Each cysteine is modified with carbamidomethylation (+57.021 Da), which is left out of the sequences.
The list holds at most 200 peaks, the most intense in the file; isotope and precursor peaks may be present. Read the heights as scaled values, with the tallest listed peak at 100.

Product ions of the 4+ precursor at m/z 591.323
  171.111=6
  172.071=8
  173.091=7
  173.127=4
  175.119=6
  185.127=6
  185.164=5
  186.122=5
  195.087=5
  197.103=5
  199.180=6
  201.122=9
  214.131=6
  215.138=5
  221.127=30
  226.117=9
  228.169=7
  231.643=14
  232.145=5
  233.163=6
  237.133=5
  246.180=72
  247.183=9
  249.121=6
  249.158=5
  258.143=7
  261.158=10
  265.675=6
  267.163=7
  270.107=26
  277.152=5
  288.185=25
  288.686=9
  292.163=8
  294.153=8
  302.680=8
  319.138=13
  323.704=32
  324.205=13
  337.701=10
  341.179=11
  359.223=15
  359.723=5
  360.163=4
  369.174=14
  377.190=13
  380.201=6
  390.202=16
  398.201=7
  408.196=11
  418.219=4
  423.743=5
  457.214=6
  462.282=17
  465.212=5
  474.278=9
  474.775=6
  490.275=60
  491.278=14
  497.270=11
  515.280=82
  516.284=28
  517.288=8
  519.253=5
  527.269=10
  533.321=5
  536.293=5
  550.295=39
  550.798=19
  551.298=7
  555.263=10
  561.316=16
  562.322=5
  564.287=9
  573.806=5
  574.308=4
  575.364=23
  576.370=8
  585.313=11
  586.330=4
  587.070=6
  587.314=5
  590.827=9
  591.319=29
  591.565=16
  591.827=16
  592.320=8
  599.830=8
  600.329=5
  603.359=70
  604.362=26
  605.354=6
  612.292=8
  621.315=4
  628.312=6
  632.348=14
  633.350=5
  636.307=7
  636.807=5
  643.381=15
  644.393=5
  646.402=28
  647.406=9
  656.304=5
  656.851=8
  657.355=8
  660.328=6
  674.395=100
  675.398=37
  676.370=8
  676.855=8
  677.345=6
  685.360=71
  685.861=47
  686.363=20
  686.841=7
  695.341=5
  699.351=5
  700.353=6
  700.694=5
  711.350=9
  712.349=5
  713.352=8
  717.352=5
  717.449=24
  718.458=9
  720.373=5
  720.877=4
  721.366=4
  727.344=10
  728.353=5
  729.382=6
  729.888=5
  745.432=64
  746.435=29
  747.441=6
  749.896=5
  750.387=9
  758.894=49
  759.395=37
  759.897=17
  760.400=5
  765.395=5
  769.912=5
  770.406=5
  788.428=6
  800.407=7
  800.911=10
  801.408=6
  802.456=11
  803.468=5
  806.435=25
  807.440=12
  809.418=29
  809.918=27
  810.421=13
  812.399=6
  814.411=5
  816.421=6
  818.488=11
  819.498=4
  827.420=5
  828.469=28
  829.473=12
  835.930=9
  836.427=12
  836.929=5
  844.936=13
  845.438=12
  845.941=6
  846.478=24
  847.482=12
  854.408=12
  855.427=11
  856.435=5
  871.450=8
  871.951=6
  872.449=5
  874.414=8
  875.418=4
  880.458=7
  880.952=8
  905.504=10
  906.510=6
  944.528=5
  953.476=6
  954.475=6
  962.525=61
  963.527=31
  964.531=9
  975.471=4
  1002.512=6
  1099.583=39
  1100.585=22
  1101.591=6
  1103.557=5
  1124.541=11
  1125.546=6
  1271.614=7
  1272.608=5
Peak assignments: 172.071 internal-GN | 173.091 internal-AT | 185.127 internal-LA | 195.087 internal-HG | 197.103 b2-NH3 | 214.131 b2 | 221.127 internal-TF-CO | 228.169 y2-H2O | 237.133 internal-VH | 246.180 y2 | 247.183 y2 M+1 | 249.121 internal-TF | 249.158 internal-YL-CO | 258.143 y5++ | 270.107 internal-PGN(deam) | 277.152 internal-YL | 292.163 internal-YK | 294.153 internal-VHG | 319.138 internal-FGN | 337.701 b6++ | 360.163 b3-NH3 | 369.174 internal-PGN(deam)V | 377.190 b3 | 398.201 internal-KPGN(deam) | 408.196 internal-GNVH | 423.743 b8++ | 457.214 internal-HGVY | 462.282 a4 | 490.275 b4 | 491.278 b4 M+1 | 497.270 y19++++ | 515.280 y5 | 516.284 y5 M+1 | 517.288 y5 M+2 | 550.295 y10++ | 550.798 y10++ M+1 | 551.298 y10++ M+2 | 573.806 b11-H2O++ | 574.308 b11-H2O++ M+1 | 575.364 a5 | 576.370 a5 M+1 | 586.330 b5-NH3 | 591.319 prec++++ | 591.565 prec++++ M+1 | 599.830 y11++ | 600.329 y11++ M+1 | 603.359 b5 | 604.362 b5 M+1 | 632.348 b12++ | 646.402 a6 | 647.406 a6 M+1 | 656.851 y12++ | 657.355 y12++ M+1 | 674.395 b6 | 675.398 b6 M+1 | 685.360 y13++ | 685.861 y13++ M+1 | 686.363 y13++ M+2 | 720.373 b14-H2O++ | 720.877 b14-H2O++ M+1 | 729.382 b14++ | 729.888 b14++ M+1 | 745.432 b7 | 746.435 b7 M+1 | 747.441 b7 M+2 | 750.387 y14-NH3++ | 758.894 y14++ | 759.395 y14++ M+1 | 759.897 y14++ M+2 | 760.400 y14++ M+3 | 769.912 b15-H2O++ | 770.406 b15-NH3++ | 800.407 y15-H2O++ | 800.911 y15-NH3++ | 801.408 y15-NH3++ M+1 | 806.435 y7 | 807.440 y7 M+1 | 809.418 y15++ | 809.918 y15++ M+1 | 810.421 y15++ M+2 | 818.488 a8 | 819.498 a8 M+1 | 828.469 b8-H2O | 829.473 b8-H2O M+1 | 835.930 y16-H2O++ | 836.427 y16-NH3++ | 836.929 y16-NH3++ M+1 | 844.936 y16++ | 845.438 y16++ M+1 | 845.941 y16++ M+2 | 846.478 b8 | 847.482 b8 M+1 | 871.450 y17-H2O++ | 871.951 y17-H2O++ M+1 | 872.449 y17-H2O++ M+2 | 880.458 y17++ | 880.952 y17++ M+1 | 905.504 y8 | 906.510 y8 M+1 | 962.525 y9 | 963.527 y9 M+1 | 964.531 y9 M+2 | 1099.583 y10 | 1100.585 y10 M+1 | 1101.591 y10 M+2
Peptide: GRYLLAATFGNVHGVYKPGN(deam)VK 98%
Chemical formula: C109H168N30O29 | Monoisotopic mass: 2361.2593 Da | Share of listed intensity explained: 72% | Bond coverage: 16 of 21 | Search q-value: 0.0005 | Precursor neutral mass: 2361.263 Da

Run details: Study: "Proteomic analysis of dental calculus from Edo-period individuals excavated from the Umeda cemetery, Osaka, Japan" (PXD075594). Conditions of this sample: organism: Homo sapiens; material: dental calculus (archaeological). Protein digestion was performed with trypsin. How were the spectra acquired? On Q Exactive Plus, using HCD.